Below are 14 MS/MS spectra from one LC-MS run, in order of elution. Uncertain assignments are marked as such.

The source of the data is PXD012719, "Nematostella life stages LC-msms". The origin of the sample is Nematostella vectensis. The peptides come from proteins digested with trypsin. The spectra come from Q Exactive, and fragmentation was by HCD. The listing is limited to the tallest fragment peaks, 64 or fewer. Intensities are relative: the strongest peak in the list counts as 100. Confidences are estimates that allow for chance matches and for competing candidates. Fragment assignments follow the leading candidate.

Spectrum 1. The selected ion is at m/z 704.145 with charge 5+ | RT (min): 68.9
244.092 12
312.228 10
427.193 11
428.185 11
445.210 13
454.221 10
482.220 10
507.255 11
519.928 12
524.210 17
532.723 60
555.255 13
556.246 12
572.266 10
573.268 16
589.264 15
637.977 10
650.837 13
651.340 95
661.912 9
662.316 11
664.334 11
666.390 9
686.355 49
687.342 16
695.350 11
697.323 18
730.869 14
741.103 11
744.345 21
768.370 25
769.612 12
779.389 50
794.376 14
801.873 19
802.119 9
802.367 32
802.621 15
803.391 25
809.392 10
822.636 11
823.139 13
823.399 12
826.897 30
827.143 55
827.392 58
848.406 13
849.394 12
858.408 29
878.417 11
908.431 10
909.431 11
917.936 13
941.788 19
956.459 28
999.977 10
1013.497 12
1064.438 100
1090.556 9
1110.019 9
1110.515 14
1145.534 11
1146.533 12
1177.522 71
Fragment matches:
  697.323 y5
  768.370 y6
  664.334 y11++
  744.345 y12++
  801.873 y13++
  858.408 y14++
  956.459 y16++
  637.977 y16+++
  999.977 y17++
  1110.019 y19++
  1145.534 y20++
  909.431 y24+++
  941.788 y25+++
  312.228 b3
  1090.556 b10
  803.391 b15++
  849.394 y14-H2O++
  794.376 b15-H2O++
  482.220 int VMNH
  802.367 y13++ 13C
  1110.515 y19++ 13C
Proposed peptides: {"VIVMNHPGEIHAGYSPVLDC(+57.02)HTAHIAC(+57.02)KFDK": 0.90}
Molecular formula: C155H238N44O44S3; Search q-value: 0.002; Order not fixed by the main ion series: V1-V3, M4-H6, G8-I10, G13-Y14, P16-V17, H21-I25, C27-K31

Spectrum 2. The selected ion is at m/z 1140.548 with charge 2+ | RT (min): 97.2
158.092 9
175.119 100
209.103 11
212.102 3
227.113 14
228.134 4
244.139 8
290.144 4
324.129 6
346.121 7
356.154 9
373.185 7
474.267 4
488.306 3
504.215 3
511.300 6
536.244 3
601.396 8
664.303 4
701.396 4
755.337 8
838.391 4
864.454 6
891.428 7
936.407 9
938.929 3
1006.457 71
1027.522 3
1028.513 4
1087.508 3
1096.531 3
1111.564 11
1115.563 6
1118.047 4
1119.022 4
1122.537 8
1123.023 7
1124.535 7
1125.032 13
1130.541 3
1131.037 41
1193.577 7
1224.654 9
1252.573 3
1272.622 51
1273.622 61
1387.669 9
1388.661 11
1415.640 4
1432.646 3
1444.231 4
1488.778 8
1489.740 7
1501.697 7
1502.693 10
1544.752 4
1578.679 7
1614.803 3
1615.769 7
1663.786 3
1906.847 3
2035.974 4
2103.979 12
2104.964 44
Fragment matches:
  175.119 y1
  290.144 y2
  474.267 y4
  701.396 y6
  864.454 y7
  1027.522 y8
  1272.622 y11
  1387.669 y12
  1501.697 y13
  1614.803 y14
  244.139 b2
  373.185 b3
  536.244 b4
  664.303 b5
  891.428 b7
  1006.457 b8
  2103.979 b18
  158.092 y1-NH3
  1096.531 y9-H2O
  1087.508 y18-NH3++
  227.113 b2-NH3
  356.154 b3-NH3
  1130.541 precursor-H2O++
  1131.037 precursor-NH3++
  228.134 int LN
  1273.622 y11 13C
  1388.661 y12 13C
  1502.693 y13 13C
Proposed peptides: {"SREYQLNDSASYYLNALDR via the M+2 peak": 0.99}
Molecular formula: C98H148N28O35; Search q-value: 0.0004; From protein: Uncharacterized protein (NEMVEDRAFT_v1g177378, A7RG04); Protein's organism: Nematostella vectensis; Order not fixed by the main ion series: S1-R2, S9-S11, L14-N15, A16-L17

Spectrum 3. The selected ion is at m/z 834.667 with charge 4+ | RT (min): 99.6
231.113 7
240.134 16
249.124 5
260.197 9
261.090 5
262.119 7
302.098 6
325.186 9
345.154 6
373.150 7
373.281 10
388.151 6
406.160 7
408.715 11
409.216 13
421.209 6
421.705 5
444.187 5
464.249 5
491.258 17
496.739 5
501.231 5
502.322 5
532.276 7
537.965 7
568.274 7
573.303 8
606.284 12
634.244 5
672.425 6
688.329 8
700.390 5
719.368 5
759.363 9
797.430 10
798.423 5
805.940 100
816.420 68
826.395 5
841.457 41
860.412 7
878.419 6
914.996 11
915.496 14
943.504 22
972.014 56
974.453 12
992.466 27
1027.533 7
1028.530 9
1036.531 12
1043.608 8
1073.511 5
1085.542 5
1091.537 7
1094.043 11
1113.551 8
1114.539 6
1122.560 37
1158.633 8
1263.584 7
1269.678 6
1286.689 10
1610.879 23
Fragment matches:
  260.197 y2
  373.281 y3
  502.322 y4
  672.425 y6
  1043.608 y9
  1158.633 y10
  1286.689 y11
  700.390 y12++
  1610.879 y14
  805.940 y14++
  841.457 y15++
  914.996 y16++
  943.504 y17++
  972.014 y18++
  1036.531 y19++
  1094.043 y20++
  1122.560 y21++
  421.209 b3
  878.419 b8
  992.466 b9
  496.739 b9++
  1091.537 b10
  1263.584 b12
  1269.678 y11-NH3
  797.430 y14-NH3++
  1027.533 y19-H2O++
  1085.542 y20-NH3++
  1113.551 y21-H2O++
  240.134 b2-H2O
  573.303 b5-H2O
  688.329 b6-H2O
  759.363 b7-H2O
  860.412 b8-H2O
  974.453 b9-H2O
  1073.511 b10-H2O
  262.119 int GGF
  302.098 int GDE
  325.186 int PNI
  568.274 int PNIQD
  915.496 y16++ 13C
Proposed peptides: {"EKYGIDATNVGDEGGFAPNIQDNKEGLELLK via the M+1 peak": 0.99}
Molecular formula: C145H228N38O52; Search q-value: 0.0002; From protein: Enolase (NEMVEDRAFT_v1g229475, A7S5Z0); Protein's organism: Nematostella vectensis; Order not fixed by the main ion series: E1-Y3, G4-T8, P18-N19, N23-E25, G26-L27, L30-K31

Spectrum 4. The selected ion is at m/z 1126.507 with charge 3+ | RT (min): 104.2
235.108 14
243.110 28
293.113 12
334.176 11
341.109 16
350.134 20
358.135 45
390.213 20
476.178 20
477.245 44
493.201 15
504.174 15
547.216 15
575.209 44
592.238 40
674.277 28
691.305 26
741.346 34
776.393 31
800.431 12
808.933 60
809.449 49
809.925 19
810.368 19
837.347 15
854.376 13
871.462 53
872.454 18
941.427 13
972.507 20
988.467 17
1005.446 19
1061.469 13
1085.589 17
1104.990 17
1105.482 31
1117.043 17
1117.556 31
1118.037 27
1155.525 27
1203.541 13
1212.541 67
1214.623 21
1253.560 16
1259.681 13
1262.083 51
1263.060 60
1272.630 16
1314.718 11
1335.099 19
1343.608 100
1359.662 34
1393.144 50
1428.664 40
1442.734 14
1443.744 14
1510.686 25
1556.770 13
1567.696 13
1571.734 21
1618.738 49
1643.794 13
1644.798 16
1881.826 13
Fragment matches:
  390.213 y3
  477.245 y4
  776.393 y7
  988.467 y9
  1272.630 y12
  1359.662 y13
  1618.738 y16
  1005.446 y19++
  1104.990 y21++
  1155.525 y22++
  1212.541 y23++
  1262.083 y24++
  1343.608 y25++
  1393.144 y26++
  1428.664 y27++
  1567.696 y29++
  243.110 b3
  358.135 b4
  592.238 b6
  691.305 b7
  854.376 b8
  1203.541 y23-H2O++
  1253.560 y24-NH3++
  1335.099 y25-NH3++
  341.109 b4-NH3
  504.174 b5-NH3
  575.209 b6-NH3
  674.277 b7-NH3
  837.347 b8-NH3
  235.108 int YA
  334.176 int YAV
  350.134 int ADY
Proposed peptides: {"NGADYAVYVNTAQEFDGSDSGARPDEAVSWGK via the M+1 peak": 0.99}
Molecular formula: C145H210N40O54; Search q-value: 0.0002; From protein: deoxyhypusine synthase (NEMVEDRAFT_v1g172583, A7SNR4); Protein's organism: Nematostella vectensis; Order not fixed by the main ion series: N1-A3, A12-Q13, E14-D16, G17-D19, G21-R23, P24-D25, E26-V28, W30-K32

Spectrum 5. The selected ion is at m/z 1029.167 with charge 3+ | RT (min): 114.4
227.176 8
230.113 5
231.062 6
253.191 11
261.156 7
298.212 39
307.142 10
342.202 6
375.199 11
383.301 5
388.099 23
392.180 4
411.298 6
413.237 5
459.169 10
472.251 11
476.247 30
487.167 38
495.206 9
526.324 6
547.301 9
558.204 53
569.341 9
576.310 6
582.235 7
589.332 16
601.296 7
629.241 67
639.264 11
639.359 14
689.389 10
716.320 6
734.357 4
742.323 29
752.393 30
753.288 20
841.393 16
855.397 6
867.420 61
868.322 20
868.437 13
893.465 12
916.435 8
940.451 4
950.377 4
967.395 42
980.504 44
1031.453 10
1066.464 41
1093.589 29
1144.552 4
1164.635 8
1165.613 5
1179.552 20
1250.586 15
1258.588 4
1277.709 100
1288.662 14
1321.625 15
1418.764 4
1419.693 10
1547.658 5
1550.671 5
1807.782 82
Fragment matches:
  375.199 y3
  472.251 y4
  601.296 y5
  716.320 y6
  916.435 y8
  1031.453 y9
  1144.552 y10
  1258.588 y11
  1547.658 y13
Proposed peptides: {"KYPNKYESIISTLC(+57.02)ENLDSLDEPEAR via the M+1 peak": 0.85}
Molecular formula: C133H210N34O48S; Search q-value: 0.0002; From protein: AP complex subunit beta (NEMVEDRAFT_v1g190491, A7SJK8); Protein's organism: Nematostella vectensis; Order not fixed by the main ion series: K1-L13, C14-E15, S19-L20, E24-R26

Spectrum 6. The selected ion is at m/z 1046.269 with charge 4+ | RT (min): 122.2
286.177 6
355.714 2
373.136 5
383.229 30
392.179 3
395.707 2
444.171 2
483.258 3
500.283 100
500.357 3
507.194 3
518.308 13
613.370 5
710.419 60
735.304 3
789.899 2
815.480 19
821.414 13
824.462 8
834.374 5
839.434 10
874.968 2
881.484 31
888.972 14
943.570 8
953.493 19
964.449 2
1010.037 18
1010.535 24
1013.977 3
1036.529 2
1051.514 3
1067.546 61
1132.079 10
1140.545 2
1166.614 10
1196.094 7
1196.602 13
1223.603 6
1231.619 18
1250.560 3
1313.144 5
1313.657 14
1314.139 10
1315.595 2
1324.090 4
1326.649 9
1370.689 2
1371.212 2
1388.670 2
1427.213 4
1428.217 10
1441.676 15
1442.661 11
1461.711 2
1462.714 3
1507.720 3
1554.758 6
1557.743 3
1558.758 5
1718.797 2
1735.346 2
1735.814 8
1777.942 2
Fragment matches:
  500.283 y4
  613.370 y5
  710.419 y6
  355.714 y6++
  824.462 y7
  881.484 y8
  1010.535 y9
  1067.546 y10
  1166.614 y11
  1326.649 y12
  1441.676 y13
  1554.758 y14
  815.480 b7
  943.570 b8
  789.899 b13++
  839.434 b14++
  888.972 b15++
  953.493 b16++
  1010.037 b17++
  1132.079 b19++
  1196.094 b20++
  1231.619 b21++
  821.414 b21+++
  1313.144 b22++
  1427.213 b24++
  483.258 y4-NH3
  373.136 int DEQ
  392.179 int YLD
  444.171 int DEQA
  507.194 int PMYD
  735.304 int PMYDEV
  1196.602 b20++ 13C
  1313.657 b22++ 13C
Proposed peptides: {"VFVRP(+15.99)SIKPMYDEVVEIDEQAYLDC(+57.02)VGEGNPLPEVR via the M+3 peak": 0.95}
Molecular formula: C185H288N46O60S2; From protein: Uncharacterized protein (NEMVEDRAFT_v1g241557, A7RYG4); Protein's organism: Nematostella vectensis; Order not fixed by the main ion series: V1-I7, P9-E13, D18-E19, P33-R36

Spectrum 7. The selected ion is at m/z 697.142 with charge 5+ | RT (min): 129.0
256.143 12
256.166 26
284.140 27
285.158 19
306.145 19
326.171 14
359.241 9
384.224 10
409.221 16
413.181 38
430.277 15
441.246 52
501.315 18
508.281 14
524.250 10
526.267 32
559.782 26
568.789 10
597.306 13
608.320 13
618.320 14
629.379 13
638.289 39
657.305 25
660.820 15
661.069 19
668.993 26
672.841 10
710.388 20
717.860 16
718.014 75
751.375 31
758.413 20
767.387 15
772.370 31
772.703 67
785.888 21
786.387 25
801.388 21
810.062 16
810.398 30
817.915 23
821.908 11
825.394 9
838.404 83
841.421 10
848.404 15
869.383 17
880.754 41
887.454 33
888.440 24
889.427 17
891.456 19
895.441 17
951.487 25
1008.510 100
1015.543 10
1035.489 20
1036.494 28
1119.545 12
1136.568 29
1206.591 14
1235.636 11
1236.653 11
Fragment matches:
  359.241 y3
  430.277 y4
  501.315 y5
  629.379 y6
  758.413 y7
  887.454 y8
  1015.543 y9
  508.281 y9++
  608.320 y11++
  672.841 y12++
  785.888 y14++
  668.993 y17+++
  718.014 y18+++
  772.370 y19+++
  810.062 y20+++
  848.404 y21+++
  880.754 y22+++
  597.306 b5
  710.388 b6
  841.421 b7
  1035.489 b9-H2O
  256.166 int AAL
  326.171 int PDL
  384.224 int QAAL
  413.181 int PWE
  526.267 int LPWE
  657.305 int PWEIM
  772.703 y19+++ 13C
  786.387 y14++ 13C
  810.398 y20+++ 13C
  1036.494 b9-H2O 13C
Proposed peptides: {"ALPWEIMPDLYFYRDPEEAEKEEQAALAR via the M+1 peak": 0.99}
Molecular formula: C158H234N38O49S; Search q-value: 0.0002; From protein: Small ribosomal subunit protein uS2 (v1g198553, A7RKS5); Protein's organism: Nematostella vectensis; Order not fixed by the main ion series: A1-E5, Y13-D15, P16-E17, A19-E20, L27-R29

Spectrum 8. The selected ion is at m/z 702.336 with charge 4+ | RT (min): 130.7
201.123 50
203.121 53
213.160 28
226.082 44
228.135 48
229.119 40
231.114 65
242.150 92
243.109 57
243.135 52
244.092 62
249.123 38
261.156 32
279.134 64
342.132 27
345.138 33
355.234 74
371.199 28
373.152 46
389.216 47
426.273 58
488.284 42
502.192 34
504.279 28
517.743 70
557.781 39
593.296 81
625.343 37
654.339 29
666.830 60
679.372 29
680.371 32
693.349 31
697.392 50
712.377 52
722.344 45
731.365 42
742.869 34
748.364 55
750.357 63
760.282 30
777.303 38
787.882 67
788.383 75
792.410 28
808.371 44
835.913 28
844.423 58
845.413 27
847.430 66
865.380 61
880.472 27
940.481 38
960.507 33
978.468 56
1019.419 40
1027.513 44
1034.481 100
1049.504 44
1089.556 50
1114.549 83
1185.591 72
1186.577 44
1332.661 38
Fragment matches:
  261.156 y2
  389.216 y3
  488.284 y4
  625.343 y5
  712.377 y6
  940.481 y8
  1027.513 y9
  1114.549 y10
  557.781 y10++
  1185.591 y11
  593.296 y11++
  1332.661 y12
  666.830 y12++
  787.882 y14++
  844.423 y15++
  777.303 b7
  1019.419 b9
  722.344 y13-NH3++
  835.913 y15-NH3++
  373.152 b3-H2O
  502.192 b4-H2O
  760.282 b7-NH3
  249.123 a2
  242.150 int GAL
  788.383 y14++ 13C
Proposed peptides: {"EFNEEGALEVLNQFASSDLSHVQNK via the M+1 peak": 0.95}
Molecular formula: C121H185N33O44; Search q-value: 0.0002; From protein: RRM domain-containing protein (NEMVEDRAFT_v1g209974, A7SC28); Protein's organism: Nematostella vectensis; Order not fixed by the main ion series: E1-A7, L8-E9, N12-Q13, D18-L19, N24-K25

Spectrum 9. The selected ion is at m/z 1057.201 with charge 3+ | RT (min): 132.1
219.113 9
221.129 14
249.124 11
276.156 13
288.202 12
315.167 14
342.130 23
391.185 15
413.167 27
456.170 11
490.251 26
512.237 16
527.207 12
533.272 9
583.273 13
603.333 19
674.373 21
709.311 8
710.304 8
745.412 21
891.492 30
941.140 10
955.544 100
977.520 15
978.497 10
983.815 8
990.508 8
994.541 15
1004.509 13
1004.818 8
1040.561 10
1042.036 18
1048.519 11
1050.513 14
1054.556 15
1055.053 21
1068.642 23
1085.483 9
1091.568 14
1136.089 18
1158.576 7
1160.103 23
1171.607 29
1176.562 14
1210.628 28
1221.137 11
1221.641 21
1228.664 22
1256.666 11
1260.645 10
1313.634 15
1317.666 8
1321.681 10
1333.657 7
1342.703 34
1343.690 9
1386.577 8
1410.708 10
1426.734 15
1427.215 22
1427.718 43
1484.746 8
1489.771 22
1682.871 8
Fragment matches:
  288.202 y2
  891.492 y15++
  977.520 y17++
  1042.036 y18++
  1091.568 y19++
  1160.103 y20++
  1210.628 y21++
  1317.666 y23++
  1410.708 y25++
  983.815 y26+++
  219.113 b2
  1085.483 b10
  1386.577 b13
  1050.513 precursor-H2O+++
Proposed peptides: {"AFEGEDVTHVEGDVNPVRDLEIISEELR via the M+2 peak": 0.90}
Molecular formula: C136H215N37O50; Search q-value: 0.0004; From protein: Obg-like ATPase 1 (NEMVEDRAFT_v1g164749, A7S018); Protein's organism: Nematostella vectensis; Order not fixed by the main ion series: A1-F2, G4-E5, D6-V7, G12-D13, V14-E26, L27-R28

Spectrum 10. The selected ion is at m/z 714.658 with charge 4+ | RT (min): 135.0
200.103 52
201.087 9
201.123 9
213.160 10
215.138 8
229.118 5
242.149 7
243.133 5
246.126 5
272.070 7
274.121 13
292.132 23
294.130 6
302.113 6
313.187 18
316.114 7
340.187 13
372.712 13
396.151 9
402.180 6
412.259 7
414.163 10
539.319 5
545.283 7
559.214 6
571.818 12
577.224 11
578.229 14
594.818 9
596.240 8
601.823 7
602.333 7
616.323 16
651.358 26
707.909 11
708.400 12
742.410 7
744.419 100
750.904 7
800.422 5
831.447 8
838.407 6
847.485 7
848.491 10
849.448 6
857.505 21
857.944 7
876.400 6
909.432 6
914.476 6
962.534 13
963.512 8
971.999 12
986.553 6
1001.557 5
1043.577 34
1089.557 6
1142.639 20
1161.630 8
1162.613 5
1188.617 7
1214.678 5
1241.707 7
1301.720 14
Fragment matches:
  744.419 y6
  372.712 y6++
  857.505 y7
  1043.577 y8
  1142.639 y9
  571.818 y9++
  1241.707 y10
  847.485 y14++
  200.103 b2
  313.187 b3
  412.259 b4
  1161.630 b11
  750.904 b14++
  213.160 int LV
  215.138 int IE-CO
  242.149 int QL
  243.133 int IE
  246.126 int LC(+57.02)-CO
  274.121 int LC(+57.02)
  340.187 int PIE
Proposed peptides: {"AQLVVIAHDVDPIEIVVWLPALC(+57.02)RK via the M+1 peak": 0.90}
Molecular formula: C132H216N34O34S; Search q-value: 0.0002; From protein: 60S ribosomal protein L7a (NEMVEDRAFT_v1g236492, A7RN14); Protein's organism: Nematostella vectensis; Order not fixed by the main ion series: A1-Q2, V5-D11, P12-E14, P20-K25

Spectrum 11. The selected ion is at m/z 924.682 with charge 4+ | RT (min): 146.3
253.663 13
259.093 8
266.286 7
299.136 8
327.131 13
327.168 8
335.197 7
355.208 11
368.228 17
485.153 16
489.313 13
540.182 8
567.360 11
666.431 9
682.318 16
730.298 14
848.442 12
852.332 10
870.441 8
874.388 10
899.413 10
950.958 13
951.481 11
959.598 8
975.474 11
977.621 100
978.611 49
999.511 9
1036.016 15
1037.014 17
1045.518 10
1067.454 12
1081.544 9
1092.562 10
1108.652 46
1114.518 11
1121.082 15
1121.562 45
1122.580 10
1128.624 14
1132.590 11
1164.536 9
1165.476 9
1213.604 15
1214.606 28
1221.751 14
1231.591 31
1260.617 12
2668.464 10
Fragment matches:
  355.208 y3
  567.360 y5
  666.431 y6
  977.621 y9
  489.313 y9++
  1108.652 y10
  1221.751 y11
  259.093 b2
  730.298 b7
  959.598 y9-H2O
  485.153 b4-H2O
Proposed peptides: {"EEEDVGAGDQGLMFGYATDETEELMPLTVVLAHK via the M+1 peak": 0.50, "EEEDVGAGDQ(+0.98)GLMFGYATDETEELMPLTVVLAHK": 0.10}

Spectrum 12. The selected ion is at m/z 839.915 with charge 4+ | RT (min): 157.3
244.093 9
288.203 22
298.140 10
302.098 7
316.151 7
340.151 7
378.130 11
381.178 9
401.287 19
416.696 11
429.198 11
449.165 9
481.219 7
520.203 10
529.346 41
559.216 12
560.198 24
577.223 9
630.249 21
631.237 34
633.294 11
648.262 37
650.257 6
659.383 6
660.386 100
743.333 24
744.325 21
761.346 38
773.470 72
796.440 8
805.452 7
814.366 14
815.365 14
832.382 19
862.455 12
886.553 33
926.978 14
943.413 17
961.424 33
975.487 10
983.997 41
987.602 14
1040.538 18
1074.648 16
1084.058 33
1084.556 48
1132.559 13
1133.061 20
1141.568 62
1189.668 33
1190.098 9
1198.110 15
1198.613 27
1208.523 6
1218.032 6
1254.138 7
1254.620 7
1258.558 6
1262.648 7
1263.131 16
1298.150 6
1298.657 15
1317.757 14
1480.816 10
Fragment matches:
  288.203 y2
  401.287 y3
  529.346 y4
  660.386 y5
  773.470 y6
  886.553 y7
  987.602 y8
  1189.668 y10
  1317.757 y11
  659.383 y11++
  1480.816 y12
  862.455 y14++
  926.978 y15++
  983.997 y16++
  1040.538 y17++
  1084.058 y18++
  1141.568 y19++
  1198.110 y20++
  1298.150 y22++
  761.346 b20+++
  975.487 y16-NH3++
  1132.559 y19-H2O++
  1133.061 y19-NH3++
  244.093 int NE
  298.140 int LDS-H2O
  302.098 int DDA
  316.151 int LDS
  378.130 int FDD
  429.198 int AELD
  449.165 int AFDD
  1084.556 y18++ 13C
  1198.613 y20++ 13C
  1298.657 y22++ 13C
Proposed peptides: {"KAFDDAIAELDSLNEDQYKDSTLIMQLLR via the M+1 peak": 0.90}
Molecular formula: C146H235N37O51S; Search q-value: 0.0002; From protein: 14-3-3 domain-containing protein (NEMVEDRAFT_v1g184113, A7S0E0); Protein's organism: Nematostella vectensis; Order not fixed by the main ion series: K1-I7, A8-E9, D16-Q17, L28-R29

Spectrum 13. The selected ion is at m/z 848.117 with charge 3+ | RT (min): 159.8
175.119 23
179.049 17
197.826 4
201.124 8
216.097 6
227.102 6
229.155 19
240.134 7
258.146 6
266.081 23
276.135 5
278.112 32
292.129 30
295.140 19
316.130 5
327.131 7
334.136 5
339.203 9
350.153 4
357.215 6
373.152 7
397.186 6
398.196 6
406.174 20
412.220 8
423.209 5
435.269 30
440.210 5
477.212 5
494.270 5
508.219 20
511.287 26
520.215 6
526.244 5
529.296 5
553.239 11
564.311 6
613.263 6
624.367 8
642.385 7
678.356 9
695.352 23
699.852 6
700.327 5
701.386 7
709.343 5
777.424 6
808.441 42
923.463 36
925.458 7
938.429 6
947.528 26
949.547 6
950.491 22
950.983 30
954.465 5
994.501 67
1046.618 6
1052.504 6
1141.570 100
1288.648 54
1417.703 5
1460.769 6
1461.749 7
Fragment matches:
  175.119 y1
  435.269 y3
  678.356 y5
  777.424 y6
  947.528 y8
  1460.769 y13
  950.491 y18++
  216.097 b2
  529.296 b5
  642.385 b6
  1288.648 y11-H2O
  398.196 b4-H2O
  511.287 b5-H2O
  624.367 b6-H2O
  327.131 int PGDG
  440.210 int PGDGI
Proposed peptides: {"NTVTLIPGDGIGPEMVVAVQDIFR via the M+1 peak": 0.90}
Molecular formula: C113H185N29O35S; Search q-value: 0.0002; From protein: Isocitrate dehydrogenase [NAD] subunit, mitochondrial (NEMVEDRAFT_v1g245762, A7SJV9); Protein's organism: Nematostella vectensis; Order not fixed by the main ion series: N1-T2, V3-L5, P7-I11, G12-V16, V17-A18, Q20-D21, I22-F23

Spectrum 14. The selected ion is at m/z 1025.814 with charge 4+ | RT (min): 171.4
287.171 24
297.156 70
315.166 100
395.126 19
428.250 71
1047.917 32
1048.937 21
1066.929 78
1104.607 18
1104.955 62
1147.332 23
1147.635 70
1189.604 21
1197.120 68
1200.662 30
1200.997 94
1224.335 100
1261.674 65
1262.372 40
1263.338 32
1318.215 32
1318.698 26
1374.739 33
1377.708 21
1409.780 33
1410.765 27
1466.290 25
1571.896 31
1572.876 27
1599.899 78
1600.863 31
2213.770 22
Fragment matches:
  1197.120 y20++
  1409.780 y24++
  1466.290 y25++
  1047.917 y27+++
  1599.899 y28++
  1066.929 y28+++
  1104.607 y29+++
  1147.332 y31+++
  1200.662 y32+++
  1224.335 y33+++
  315.166 b3
  428.250 b4
  297.156 b3-H2O
  287.171 a3
  1200.997 y32+++ 13C
Proposed peptides: {"NTVIAC(+57.02)GALGPLLALIKPSTSIQFLRNVTWTLSNLC(+57.02)R via the M+2 peak": 0.85}
Molecular formula: C183H305N51O51S2; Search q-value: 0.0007; From protein: Importin subunit alpha (NEMVEDRAFT_v1g195115, A7T055); Protein's organism: Nematostella vectensis; Order not fixed by the main ion series: N1-V3, G7-A8, P11-L12, A14-K17, P18-R37